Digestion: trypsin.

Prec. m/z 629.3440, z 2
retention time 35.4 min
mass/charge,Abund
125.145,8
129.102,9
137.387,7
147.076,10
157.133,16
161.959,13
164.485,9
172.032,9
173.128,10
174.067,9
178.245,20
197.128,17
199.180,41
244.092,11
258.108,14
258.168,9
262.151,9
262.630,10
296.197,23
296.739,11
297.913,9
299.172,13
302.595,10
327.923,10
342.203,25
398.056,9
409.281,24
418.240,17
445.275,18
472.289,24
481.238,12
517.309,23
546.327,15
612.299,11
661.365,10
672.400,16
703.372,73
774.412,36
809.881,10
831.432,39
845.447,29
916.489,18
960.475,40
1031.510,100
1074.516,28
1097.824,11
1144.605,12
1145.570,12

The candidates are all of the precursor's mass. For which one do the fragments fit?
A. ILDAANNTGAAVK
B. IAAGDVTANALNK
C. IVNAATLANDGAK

The answer is A.

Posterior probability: 0.99
Explained peaks: 129.102 y1-18, 199.180 a2, 258.108 int DAA, 299.172 int GAAV, 342.203 b3, 445.275 y5, 546.327 y6, 774.412 y8, 845.447 y9, 916.489 y10, 1031.510 y11, 1144.605 y12